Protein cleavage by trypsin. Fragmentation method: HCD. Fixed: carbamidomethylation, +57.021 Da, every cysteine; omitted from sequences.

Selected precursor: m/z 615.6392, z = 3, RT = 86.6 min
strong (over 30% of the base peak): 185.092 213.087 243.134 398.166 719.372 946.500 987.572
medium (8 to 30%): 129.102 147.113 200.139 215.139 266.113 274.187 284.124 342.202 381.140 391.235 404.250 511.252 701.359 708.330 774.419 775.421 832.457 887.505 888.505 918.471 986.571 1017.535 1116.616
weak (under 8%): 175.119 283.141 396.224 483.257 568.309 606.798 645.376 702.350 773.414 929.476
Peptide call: SDELKEPQPLDFGDVR (0.90)
Modified residues: none
Precursor mass error: +0.3 ppm
Intensity explained: 5%
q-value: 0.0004
Measured neutral mass: 1843.896 Da
Stretches of unproven order: S1-Q8, P9-L10, D11-D14
Matched peaks: 175.12 [y1 +R] | 274.19 [y2 +V] | 708.33 [y6] | 918.47 [y8 +PL]